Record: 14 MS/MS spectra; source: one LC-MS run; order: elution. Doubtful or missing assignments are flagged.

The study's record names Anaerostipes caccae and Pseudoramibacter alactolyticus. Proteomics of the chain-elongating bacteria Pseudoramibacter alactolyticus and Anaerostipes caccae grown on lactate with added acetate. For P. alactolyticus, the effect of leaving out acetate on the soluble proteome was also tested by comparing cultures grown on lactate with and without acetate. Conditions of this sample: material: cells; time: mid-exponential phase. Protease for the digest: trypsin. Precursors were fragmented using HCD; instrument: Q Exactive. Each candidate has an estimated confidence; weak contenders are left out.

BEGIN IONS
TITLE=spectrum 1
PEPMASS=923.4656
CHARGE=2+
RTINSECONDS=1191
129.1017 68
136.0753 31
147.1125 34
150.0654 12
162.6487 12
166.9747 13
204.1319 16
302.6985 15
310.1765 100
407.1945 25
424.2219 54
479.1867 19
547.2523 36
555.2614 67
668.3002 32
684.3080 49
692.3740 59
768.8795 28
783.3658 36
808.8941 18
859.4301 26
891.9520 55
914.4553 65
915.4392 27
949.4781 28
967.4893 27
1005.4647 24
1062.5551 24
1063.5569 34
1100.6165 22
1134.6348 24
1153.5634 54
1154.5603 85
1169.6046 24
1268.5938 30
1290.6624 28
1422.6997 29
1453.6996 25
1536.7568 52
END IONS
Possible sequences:
  KTYGNKGEAIVEMNYK picked at isotope +1 (98%)
Species: Pseudoramibacter alactolyticus
Fragment matches:
  147.1125 y(1) +K
  310.1765 y(2) +Y
  424.2219 y(3) +N
  555.2614 y(4) +M
  684.3080 y(5) +E
  783.3658 y(6) +V
  967.4893 y(8) +AI
  1153.5634 y(10) +GE
  692.3740 b(6)
  949.4781 b(9) +GEA
  1062.5551 b(10) +I
  1290.6624 b(12) +VE
  129.1017 y(1)-H2O
  407.1945 y(3)-NH3
  547.2523 b(5)-NH3
  914.4553 precursor-NH3²⁺
  136.0753 imm. Y
  1063.5569 b(10) isotope
  1154.5603 y(10) isotope

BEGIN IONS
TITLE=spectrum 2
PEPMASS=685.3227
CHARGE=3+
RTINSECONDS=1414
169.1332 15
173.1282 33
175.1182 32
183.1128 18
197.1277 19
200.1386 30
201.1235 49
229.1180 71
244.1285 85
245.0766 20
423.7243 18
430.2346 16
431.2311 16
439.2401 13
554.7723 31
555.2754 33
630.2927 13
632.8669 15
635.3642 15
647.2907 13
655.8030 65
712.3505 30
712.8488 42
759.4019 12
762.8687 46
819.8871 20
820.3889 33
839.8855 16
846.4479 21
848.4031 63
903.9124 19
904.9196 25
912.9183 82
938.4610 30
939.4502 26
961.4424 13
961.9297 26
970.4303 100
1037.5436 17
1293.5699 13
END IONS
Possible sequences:
  IDEGNTLSDFDEEEKRR picked at isotope +1 (99%)
Species: Pseudoramibacter alactolyticus
Fragment matches:
  175.1182 y(1) +R
  846.4479 y(6)
  423.7243 y(6)²⁺
  554.7723 y(8)²⁺ +FD
  655.8030 y(10)²⁺ +SD
  712.3505 y(11)²⁺ +L
  762.8687 y(12)²⁺ +T
  819.8871 y(13)²⁺ +N
  848.4031 y(14)²⁺ +G
  912.9183 y(15)²⁺ +E
  970.4303 y(16)²⁺ +D
  229.1180 b(2) +ID
  1293.5699 y(10)-NH3
  647.2907 y(10)-NH3²⁺
  839.8855 y(14)-NH3²⁺
  903.9124 y(15)-H2O²⁺
  961.4424 y(16)-H2O²⁺
  961.9297 y(16)-NH3²⁺
  201.1235 a(2)
  245.0766 int. DE
  555.2754 y(8)²⁺ isotope
  712.8488 y(11)²⁺ isotope
  820.3889 y(13)²⁺ isotope

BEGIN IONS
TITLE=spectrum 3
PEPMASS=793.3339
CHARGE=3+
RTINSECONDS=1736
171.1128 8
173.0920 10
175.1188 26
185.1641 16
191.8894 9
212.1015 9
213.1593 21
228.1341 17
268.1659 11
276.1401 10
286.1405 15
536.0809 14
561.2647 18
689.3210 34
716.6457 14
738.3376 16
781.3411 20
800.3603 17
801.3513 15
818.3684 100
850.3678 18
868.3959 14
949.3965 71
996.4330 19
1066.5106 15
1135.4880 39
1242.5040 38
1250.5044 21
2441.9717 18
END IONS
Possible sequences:
  IGETHDGASQMDWMEQEQER picked at isotope +1 (99%)
Species: Pseudoramibacter alactolyticus
Fragment matches:
  175.1188 y(1) +R
  561.2647 y(4) +EQE
  689.3210 y(5) +Q
  818.3684 y(6) +E
  949.3965 y(7) +M
  1135.4880 y(8) +W
  1250.5044 y(9) +D
  171.1128 b(2) +IG
  781.3411 b(8)
  868.3959 b(9) +S
  996.4330 b(10) +Q
  1242.5040 b(12) +MD
  800.3603 y(6)-H2O
  801.3513 y(6)-NH3
  850.3678 b(9)-H2O

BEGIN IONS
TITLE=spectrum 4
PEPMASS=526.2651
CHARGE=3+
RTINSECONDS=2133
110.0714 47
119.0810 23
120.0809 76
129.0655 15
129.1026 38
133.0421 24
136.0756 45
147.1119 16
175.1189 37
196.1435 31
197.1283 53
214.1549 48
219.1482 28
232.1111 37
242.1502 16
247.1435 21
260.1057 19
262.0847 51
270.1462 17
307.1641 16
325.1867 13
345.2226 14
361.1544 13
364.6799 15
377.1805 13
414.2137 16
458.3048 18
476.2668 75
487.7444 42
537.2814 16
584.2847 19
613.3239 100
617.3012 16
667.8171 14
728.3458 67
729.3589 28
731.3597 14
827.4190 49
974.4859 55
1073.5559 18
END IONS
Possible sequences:
  QLTC[Carbamidomethyl]VFVDHGLMR picked at isotope +1 (99%)
Species: Pseudoramibacter alactolyticus
Fragment matches:
  175.1189 y(1) +R
  476.2668 y(4) +GLM
  613.3239 y(5) +H
  307.1641 y(5)²⁺
  728.3458 y(6) +D
  364.6799 y(6)²⁺
  827.4190 y(7) +V
  414.2137 y(7)²⁺
  974.4859 y(8) +F
  487.7444 y(8)²⁺
  1073.5559 y(9) +V
  537.2814 y(9)²⁺
  617.3012 y(10)²⁺ +C[Carbamidomethyl]
  667.8171 y(11)²⁺ +T
  242.1502 b(2) +QL
  325.1867 b(3)-H2O
  584.2847 b(5)-H2O
  731.3597 b(6)-H2O
  214.1549 a(2)
  219.1482 int. VF-CO
  232.1111 int. C[Carbamidomethyl]V-CO
  247.1435 int. VF
  260.1057 int. C[Carbamidomethyl]V
  262.0847 int. TC[Carbamidomethyl]
  361.1544 int. TC[Carbamidomethyl]V
  110.0714 imm. H
  120.0809 imm. F
  133.0421 imm. C(cam)

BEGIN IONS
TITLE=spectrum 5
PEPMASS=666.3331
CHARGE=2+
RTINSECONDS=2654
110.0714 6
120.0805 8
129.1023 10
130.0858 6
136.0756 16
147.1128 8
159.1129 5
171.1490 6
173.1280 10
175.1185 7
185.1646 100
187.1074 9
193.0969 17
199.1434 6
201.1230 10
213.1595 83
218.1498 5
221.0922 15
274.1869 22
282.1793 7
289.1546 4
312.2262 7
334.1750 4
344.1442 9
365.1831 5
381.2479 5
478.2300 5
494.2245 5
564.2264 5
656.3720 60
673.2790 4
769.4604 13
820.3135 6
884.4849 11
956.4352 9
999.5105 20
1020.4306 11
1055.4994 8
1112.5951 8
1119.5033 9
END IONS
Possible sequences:
  IVVSLM[Dioxidation]YEM[Oxidation]AK (90%)
Species: Pseudoramibacter alactolyticus
Fragment matches:
  147.1128 y(1) +K
  218.1498 y(2) +A
  365.1831 y(3) +M[Oxidation]
  494.2245 y(4) +E
  820.3135 y(6) +M[Dioxidation]Y
  1020.4306 y(8) +SL
  1119.5033 y(9) +V
  213.1595 b(2) +IV
  312.2262 b(3) +V
  129.1023 y(1)-H2O
  130.0858 y(1)-NH3
  201.1230 y(2)-NH3
  956.4352 y(8)-CH4SO
  1055.4994 y(9)-CH4SO
  381.2479 b(4)-H2O
  185.1646 a(2)
  159.1129 int. VS-CO
  171.1490 int. VV-CO
  187.1074 int. VS
  199.1434 int. VV
  136.0756 imm. Y

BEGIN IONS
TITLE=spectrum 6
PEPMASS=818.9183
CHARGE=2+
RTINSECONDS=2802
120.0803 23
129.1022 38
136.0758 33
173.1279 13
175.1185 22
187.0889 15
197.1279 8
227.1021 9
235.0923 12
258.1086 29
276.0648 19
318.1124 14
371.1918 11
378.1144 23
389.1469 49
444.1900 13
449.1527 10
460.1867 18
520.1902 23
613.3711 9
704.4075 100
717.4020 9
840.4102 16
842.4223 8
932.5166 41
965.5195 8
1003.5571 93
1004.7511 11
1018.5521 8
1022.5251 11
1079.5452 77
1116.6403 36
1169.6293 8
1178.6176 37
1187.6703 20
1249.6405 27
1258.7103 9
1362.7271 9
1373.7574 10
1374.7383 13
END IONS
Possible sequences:
  MMDAAIAIDGPVYIR picked at isotope +1 (99%)
Species: Pseudoramibacter alactolyticus
Fragment matches:
  175.1185 y(1) +R
  704.4075 y(6)
  932.5166 y(8) +ID
  1003.5571 y(9) +A
  1116.6403 y(10) +I
  1187.6703 y(11) +A
  1258.7103 y(12) +A
  378.1144 b(3) +MMD
  449.1527 b(4) +A
  520.1902 b(5) +A
  235.0923 a(2)
  197.1279 int. PV
  258.1086 int. DAA
  318.1124 int. MDA
  371.1918 int. DAAI
  389.1469 int. MDAA
  136.0758 imm. Y

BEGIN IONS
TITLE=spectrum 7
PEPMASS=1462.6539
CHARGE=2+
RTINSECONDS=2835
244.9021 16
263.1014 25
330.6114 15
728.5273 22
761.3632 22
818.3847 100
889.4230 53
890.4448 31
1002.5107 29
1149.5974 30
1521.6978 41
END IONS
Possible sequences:
  DFIQNNYTQYDGDEAFLAGPTEATDK picked at isotope +1 (85%)
Species: Pseudoramibacter alactolyticus
Fragment matches:
  761.3632 y(7)
  818.3847 y(8) +G
  889.4230 y(9) +A
  1002.5107 y(10) +L
  1521.6978 y(15)
  263.1014 b(2) +DF

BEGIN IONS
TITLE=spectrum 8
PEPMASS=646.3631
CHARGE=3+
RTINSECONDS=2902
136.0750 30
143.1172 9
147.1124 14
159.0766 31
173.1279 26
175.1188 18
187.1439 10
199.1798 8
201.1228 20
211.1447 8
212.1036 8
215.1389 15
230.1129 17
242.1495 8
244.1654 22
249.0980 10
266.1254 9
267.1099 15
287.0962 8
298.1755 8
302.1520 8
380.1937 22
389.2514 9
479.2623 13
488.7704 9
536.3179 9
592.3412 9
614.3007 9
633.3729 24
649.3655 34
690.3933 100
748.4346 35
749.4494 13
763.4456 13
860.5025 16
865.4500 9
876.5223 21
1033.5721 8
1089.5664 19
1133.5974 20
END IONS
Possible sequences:
  EHIVIGVVGGDGIGPFITR picked at isotope +1 (99%)
Species: Pseudoramibacter alactolyticus
Fragment matches:
  175.1188 y(1) +R
  389.2514 y(3) +IT
  536.3179 y(4) +F
  633.3729 y(5) +P
  690.3933 y(6) +G
  860.5025 y(8) +GI
  1089.5664 y(11) +GGD
  267.1099 b(2) +EH
  380.1937 b(3) +I
  479.2623 b(4) +V
  592.3412 b(5) +I
  649.3655 b(6) +G
  748.4346 b(7) +V
  1133.5974 b(12)
  249.0980 b(2)-H2O
  187.1439 int. IT-CO
  215.1389 int. IT
  287.0962 int. GGDG
  302.1520 int. GPF

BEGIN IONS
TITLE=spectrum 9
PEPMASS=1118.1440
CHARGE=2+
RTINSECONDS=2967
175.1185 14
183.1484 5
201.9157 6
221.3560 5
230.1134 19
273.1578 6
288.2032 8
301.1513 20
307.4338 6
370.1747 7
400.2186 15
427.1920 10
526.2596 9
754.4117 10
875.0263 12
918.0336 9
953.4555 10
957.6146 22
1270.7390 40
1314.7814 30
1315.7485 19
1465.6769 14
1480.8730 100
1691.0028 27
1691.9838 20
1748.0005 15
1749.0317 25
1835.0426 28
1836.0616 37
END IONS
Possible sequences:
  TGAAVSGPIPLPTDKEVVTILR picked at isotope +1 (90%)
Species: Pseudoramibacter alactolyticus
Fragment matches:
  175.1185 y(1) +R
  288.2032 y(2) +L
  957.6146 y(8)
  1270.7390 y(11) +PTD
  1480.8730 y(13) +PL
  1691.0028 y(15) +PI
  1748.0005 y(16) +G
  1835.0426 y(17) +S
  918.0336 y(17)²⁺
  230.1134 b(3) +TGA
  301.1513 b(4) +A
  400.2186 b(5) +V
  754.4117 b(9)
  526.2596 b(7)-H2O
  273.1578 a(4)
  1836.0616 y(17) isotope

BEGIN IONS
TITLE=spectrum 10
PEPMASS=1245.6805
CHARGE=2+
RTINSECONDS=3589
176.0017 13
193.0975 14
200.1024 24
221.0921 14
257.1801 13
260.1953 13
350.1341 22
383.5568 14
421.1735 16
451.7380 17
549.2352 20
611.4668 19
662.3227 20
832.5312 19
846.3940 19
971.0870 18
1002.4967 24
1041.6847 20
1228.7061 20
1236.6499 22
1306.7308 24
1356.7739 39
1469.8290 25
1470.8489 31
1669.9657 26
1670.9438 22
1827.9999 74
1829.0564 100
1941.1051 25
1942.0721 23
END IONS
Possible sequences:
  AQGYEIGTSLLEADKVELAAGLLK picked at isotope +1 (90%)
Species: Pseudoramibacter alactolyticus
Fragment matches:
  260.1953 y(2) +LK
  1041.6847 y(10)
  1356.7739 y(13) +EAD
  1469.8290 y(14) +L
  1669.9657 y(16) +SL
  1941.1051 y(19) +IGT
  200.1024 b(2) +AQ
  549.2352 b(5) +GYE
  662.3227 b(6) +I
  1002.4967 b(10)-H2O
  1236.6499 precursor-NH3²⁺
  350.1341 int. GYE

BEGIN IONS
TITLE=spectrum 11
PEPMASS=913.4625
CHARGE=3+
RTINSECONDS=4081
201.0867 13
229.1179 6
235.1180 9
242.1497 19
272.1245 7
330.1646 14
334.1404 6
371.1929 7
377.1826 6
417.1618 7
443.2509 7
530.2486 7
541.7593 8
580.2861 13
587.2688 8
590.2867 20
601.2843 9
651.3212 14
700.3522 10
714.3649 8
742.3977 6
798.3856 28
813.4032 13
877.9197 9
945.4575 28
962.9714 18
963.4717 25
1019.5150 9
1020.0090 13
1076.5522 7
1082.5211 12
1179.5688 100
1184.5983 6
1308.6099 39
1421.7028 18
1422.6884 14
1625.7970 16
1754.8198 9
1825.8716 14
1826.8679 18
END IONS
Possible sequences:
  VAAETDLLVAEGFIEPHFFAGFSGGR picked at isotope +1 (99%)
Species: Pseudoramibacter alactolyticus
Fragment matches:
  580.2861 y(6)
  651.3212 y(7) +A
  798.3856 y(8) +F
  945.4575 y(9) +F
  1082.5211 y(10) +H
  541.7593 y(10)²⁺
  1179.5688 y(11) +P
  590.2867 y(11)²⁺
  1308.6099 y(12) +E
  1421.7028 y(13) +I
  1625.7970 y(15) +GF
  813.4032 y(15)²⁺
  1754.8198 y(16) +E
  877.9197 y(16)²⁺
  1825.8716 y(17) +A
  962.9714 y(18)²⁺ +V
  1019.5150 y(19)²⁺ +L
  242.1497 b(3) +VAA
  371.1929 b(4) +E
  587.2688 b(6) +TD
  700.3522 b(7) +L
  201.0867 int. AE
  229.1179 int. DL
  235.1180 int. PH
  272.1245 int. AAE
  330.1646 int. TDL
  334.1404 int. EGF
  417.1618 int. AETD
  443.2509 int. TDLL
  963.4717 y(18)²⁺ isotope
  1020.0090 y(19)²⁺ isotope
  1826.8679 y(17) isotope

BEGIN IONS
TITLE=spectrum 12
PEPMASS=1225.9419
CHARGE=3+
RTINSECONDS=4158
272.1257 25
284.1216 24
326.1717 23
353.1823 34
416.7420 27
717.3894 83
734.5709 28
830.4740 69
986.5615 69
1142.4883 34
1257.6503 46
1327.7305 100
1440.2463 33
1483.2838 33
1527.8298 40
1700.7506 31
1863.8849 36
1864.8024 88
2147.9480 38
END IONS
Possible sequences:
  TTTSSMIATLLHC[Carbamidomethyl]AEMDPSVSIGGNIGVIGGNATLGK picked at isotope +2 (60%)
Fragment matches:
  717.3894 y(8)
  830.4740 y(9) +I
  986.5615 y(11) +GV
  1327.7305 y(15)
  1257.6503 b(12)

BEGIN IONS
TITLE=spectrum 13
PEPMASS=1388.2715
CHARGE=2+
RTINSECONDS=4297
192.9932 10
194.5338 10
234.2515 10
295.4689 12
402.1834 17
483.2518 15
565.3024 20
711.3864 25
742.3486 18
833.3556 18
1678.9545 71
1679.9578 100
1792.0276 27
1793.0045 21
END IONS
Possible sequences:
  LGTNPVC[Carbamidomethyl]IQLPIGAEHGFVGIIDLIK picked at isotope +1 (60%)
Fragment matches:
  1678.9545 y(16)
  1792.0276 y(17) +L
  483.2518 b(5)
  742.3486 b(7) +VC[Carbamidomethyl]
  565.3024 b(6)-NH3
  402.1834 int. C[Carbamidomethyl]IQ
  711.3864 int. PVC[Carbamidomethyl]IQL
  1679.9578 y(16) isotope

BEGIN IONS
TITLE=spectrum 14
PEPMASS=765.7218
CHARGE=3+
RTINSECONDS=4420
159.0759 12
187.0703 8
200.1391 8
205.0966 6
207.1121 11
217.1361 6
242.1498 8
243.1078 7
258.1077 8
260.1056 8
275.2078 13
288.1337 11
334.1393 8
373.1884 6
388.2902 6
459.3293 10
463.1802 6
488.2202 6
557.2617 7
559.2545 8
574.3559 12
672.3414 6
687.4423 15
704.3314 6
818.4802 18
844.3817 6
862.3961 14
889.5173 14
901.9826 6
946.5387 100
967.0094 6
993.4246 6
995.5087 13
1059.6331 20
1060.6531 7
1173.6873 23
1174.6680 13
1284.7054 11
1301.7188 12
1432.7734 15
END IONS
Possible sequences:
  ASFGEEQLMQNIGAMLDALKK picked at isotope +1 (98%)
Species: Pseudoramibacter alactolyticus
Fragment matches:
  275.2078 y(2) +KK
  388.2902 y(3) +L
  459.3293 y(4) +A
  574.3559 y(5) +D
  687.4423 y(6) +L
  818.4802 y(7) +M
  889.5173 y(8) +A
  946.5387 y(9) +G
  1059.6331 y(10) +I
  1173.6873 y(11) +N
  1301.7188 y(12) +Q
  1432.7734 y(13) +M
  901.9826 y(16)²⁺ +EQL
  159.0759 b(2) +AS
  862.3961 b(8)
  993.4246 b(9) +M
  1284.7054 y(12)-NH3
  288.1337 b(3)-H2O
  844.3817 b(8)-H2O
  187.0703 int. GE
  205.0966 int. FG
  242.1498 int. QL
  243.1078 int. QN
  258.1077 int. EQ
  260.1056 int. MQ
  334.1393 int. FGE
  373.1884 int. QLM
  463.1802 int. FGEE